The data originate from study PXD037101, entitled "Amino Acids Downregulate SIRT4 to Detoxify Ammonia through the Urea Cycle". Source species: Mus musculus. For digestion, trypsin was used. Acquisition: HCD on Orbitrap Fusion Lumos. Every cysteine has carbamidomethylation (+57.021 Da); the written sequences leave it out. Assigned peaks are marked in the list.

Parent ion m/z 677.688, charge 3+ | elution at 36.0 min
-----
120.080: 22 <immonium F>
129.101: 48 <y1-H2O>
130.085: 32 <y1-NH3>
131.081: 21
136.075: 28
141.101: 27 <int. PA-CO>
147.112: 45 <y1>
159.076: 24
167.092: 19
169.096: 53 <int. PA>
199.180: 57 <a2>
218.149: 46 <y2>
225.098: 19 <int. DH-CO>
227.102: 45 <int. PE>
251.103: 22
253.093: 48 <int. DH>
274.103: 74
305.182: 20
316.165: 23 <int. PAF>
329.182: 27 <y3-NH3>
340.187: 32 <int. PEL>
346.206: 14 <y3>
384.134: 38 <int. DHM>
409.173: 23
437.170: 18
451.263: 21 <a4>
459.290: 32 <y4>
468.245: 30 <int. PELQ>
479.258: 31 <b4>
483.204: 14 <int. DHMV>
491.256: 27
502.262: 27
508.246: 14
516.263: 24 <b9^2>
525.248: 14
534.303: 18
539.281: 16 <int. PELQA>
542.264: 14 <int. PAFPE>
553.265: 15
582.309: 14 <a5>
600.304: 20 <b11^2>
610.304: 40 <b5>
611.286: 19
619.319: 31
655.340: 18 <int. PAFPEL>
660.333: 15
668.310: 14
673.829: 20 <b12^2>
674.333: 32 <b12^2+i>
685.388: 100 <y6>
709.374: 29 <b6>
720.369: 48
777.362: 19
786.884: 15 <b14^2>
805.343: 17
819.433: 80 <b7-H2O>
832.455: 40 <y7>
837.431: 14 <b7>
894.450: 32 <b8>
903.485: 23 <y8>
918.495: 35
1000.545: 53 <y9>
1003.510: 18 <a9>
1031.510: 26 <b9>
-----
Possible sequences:
  LIDHMVQGHPAFPELQAK	near certain, 99%
Modified residues: none
Molecular formula: C92H143N25O25S
Calculated mass: 2030.0408 Da
Intensity explained: 70%
Backbone bonds with an ion: 13 of 17
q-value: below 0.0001
Residues whose order the peaks leave open: L1-H4, P13-E14